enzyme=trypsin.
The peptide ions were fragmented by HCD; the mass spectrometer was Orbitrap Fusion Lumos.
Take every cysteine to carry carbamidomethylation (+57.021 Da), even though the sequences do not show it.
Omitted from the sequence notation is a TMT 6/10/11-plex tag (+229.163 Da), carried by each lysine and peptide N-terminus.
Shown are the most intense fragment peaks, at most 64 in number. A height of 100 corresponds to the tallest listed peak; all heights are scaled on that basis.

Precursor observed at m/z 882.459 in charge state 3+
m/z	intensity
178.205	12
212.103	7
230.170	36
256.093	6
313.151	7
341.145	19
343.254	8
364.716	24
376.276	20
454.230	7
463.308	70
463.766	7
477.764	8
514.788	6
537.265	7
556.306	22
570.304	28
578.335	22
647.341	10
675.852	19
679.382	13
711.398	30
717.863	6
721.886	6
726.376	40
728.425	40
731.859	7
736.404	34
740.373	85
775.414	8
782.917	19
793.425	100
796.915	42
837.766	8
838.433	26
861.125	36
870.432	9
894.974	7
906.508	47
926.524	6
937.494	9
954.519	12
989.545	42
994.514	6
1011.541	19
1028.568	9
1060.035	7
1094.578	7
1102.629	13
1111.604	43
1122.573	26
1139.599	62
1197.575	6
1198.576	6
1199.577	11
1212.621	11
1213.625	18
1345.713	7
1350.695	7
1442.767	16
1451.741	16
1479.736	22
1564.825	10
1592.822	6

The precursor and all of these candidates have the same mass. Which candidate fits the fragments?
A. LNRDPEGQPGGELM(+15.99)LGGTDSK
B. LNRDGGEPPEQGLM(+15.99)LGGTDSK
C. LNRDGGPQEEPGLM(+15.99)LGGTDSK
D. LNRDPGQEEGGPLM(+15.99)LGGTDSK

Answer: A
b and y ions that find a matching peak: 23 for A, 15 for B, 15 for C and 17 for D.

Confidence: 99%
Peak identities: y1 at 376.276, y2 at 463.308, y3 at 578.335, y4 at 679.382, y5 at 736.404, y6 at 793.425, y7 at 906.508, b1 at 343.254, b4 at 728.425, b4^2 at 364.716, b6 at 954.519, b6^2 at 477.764, b7 at 1011.541, b8 at 1139.599, b8^2 at 570.304, b10^2 at 647.341, b11 at 1350.695, b11^2 at 675.852, b12 at 1479.736, b12^2 at 740.373, b13 at 1592.822, b13^2 at 796.915, b14^2 at 870.432, y6-H2O at 775.414, y8-CH4SO at 989.545, y9-CH4SO at 1102.629, y12-CH4SO at 1345.713, y13-CH4SO at 1442.767, b4-NH3 at 711.398, b6-NH3 at 937.494, b7-NH3 at 994.514, b8-NH3 at 1122.573, b12-NH3^2 at 731.859, a6 at 926.524, a8 at 1111.604, a12 at 1451.741, a13 at 1564.825, precursor-CH4SO^3 at 861.125, int. PGG at 212.103, int. PGGE at 341.145, int. PGGEL at 454.230, tag ion at 230.170